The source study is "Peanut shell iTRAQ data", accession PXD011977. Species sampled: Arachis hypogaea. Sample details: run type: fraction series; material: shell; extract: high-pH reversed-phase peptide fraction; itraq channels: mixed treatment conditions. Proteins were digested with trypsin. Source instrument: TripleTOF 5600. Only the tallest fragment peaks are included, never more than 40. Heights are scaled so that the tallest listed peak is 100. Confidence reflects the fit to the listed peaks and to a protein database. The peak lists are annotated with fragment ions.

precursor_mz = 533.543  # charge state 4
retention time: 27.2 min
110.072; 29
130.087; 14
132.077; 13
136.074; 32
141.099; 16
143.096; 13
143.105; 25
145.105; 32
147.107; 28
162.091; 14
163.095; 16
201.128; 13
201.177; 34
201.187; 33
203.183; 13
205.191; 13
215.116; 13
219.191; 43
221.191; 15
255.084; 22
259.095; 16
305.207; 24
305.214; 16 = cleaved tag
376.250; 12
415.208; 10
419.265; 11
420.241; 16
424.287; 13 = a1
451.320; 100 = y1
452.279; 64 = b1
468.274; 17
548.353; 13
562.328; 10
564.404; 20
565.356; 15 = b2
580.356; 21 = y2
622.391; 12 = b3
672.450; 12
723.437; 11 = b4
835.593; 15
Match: [+304.2054]-FLGTSGQNVDDLEK[+304.2054]
Confidence: fairly high
Molecular formula: C79[13C]14H151N23[15N]2O31
Matched intensity: 29%
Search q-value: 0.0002
Neutral mass: 2130.143 Da
Stretches of unproven order: S5-L12